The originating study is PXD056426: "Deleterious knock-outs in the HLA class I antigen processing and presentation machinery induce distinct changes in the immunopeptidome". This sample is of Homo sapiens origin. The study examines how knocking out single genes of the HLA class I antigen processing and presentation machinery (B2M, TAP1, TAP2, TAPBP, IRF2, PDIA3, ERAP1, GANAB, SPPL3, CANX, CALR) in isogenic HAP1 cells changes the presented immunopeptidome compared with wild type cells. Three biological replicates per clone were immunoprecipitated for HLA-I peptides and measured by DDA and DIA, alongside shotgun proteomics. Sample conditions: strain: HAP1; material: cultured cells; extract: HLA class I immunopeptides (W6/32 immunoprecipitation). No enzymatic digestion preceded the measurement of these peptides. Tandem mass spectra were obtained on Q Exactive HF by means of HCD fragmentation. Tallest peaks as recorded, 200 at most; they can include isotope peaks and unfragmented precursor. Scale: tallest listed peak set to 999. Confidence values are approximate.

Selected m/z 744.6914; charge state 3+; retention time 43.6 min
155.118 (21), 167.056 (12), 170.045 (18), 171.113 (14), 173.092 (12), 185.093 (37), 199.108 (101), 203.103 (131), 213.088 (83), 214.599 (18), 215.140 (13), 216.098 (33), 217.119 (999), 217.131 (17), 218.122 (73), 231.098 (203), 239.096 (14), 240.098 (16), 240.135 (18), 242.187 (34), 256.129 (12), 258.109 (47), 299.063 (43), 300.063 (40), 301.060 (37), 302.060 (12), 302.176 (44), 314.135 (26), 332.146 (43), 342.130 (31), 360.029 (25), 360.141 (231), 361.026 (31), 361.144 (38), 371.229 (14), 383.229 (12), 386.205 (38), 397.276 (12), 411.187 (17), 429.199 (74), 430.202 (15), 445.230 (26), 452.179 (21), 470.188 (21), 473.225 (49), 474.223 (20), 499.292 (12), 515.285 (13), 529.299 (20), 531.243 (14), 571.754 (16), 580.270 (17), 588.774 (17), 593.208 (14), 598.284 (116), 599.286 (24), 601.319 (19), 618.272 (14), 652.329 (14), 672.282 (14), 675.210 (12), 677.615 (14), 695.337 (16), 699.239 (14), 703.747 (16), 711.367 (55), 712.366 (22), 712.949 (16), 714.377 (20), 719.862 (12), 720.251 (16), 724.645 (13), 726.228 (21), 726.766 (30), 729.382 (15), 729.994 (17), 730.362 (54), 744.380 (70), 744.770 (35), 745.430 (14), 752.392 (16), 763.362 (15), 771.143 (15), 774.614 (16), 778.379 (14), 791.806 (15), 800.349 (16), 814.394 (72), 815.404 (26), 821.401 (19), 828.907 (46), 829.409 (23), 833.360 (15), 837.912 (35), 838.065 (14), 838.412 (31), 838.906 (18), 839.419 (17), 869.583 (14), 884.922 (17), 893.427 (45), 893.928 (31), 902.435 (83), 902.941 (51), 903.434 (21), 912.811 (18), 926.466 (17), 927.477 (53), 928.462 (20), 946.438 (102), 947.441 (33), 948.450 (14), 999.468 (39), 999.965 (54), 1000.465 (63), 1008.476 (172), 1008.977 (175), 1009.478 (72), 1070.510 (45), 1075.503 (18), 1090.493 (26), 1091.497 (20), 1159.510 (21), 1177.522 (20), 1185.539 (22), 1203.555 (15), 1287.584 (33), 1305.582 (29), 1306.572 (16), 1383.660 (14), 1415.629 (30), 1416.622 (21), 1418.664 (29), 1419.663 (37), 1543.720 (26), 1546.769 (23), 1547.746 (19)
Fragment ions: 217.119 y2, 332.146 y3, 429.199 y4, 814.394 y7, 927.477 y8, 231.098 b2, 360.141 b3, 473.225 b4, 601.319 b5, 730.362 b6, 946.438 b8, 1090.493 b10, 1177.522 b11, 1305.582 b12, 1418.664 b13, 1546.769 b14, 837.912 b15²⁺, 902.435 b16²⁺, 1008.476 b18²⁺, 199.108 y2-H2O, 314.135 y3-H2O, 411.187 y4-H2O, 213.088 b2-H2O, 342.130 b3-H2O, 1159.510 b11-H2O, 828.907 b15-H2O²⁺, 893.427 b16-H2O²⁺, 999.468 b18-H2O²⁺, 999.965 b18-NH3²⁺, 203.103 a2, 445.230 a4, 216.098 int. SQ, 240.098 int. QE-H2O, 242.187 int. IK, 258.109 int. QE, 371.229 int. EIK, 386.205 int. KQE, 470.188 int. QEPD, 474.223 int. KETD, 499.292 int. IKQE, 218.122 y2 iso1, 361.144 b3 iso1, 430.202 y4 iso1, 815.404 y7 iso1, 829.409 b15-H2O²⁺ iso1, 838.412 b15²⁺ iso1, 838.906 b15²⁺ iso2, 893.928 b16-H2O²⁺ iso1, 902.941 b16²⁺ iso1, 947.441 b8 iso1, 948.450 b8 iso2, 1000.465 b18-NH3²⁺ iso1, 1008.977 b18²⁺ iso1, 1009.478 b18²⁺ iso2, 1091.497 b10 iso1, 1419.663 b13 iso1
Candidate peptides:
#1 TEEIKETDGSSQIKQEPDPT (confidence 99%)
Monoisotopic mass: 2231.0441 Da; Intensity explained: 69%; Cleavages seen: 15 of 19; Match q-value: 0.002; Organism: Homo sapiens; Observed mass: 2231.052 Da; Order taken from the database: T1-E2, T7-D8, G9-S10, P19-T20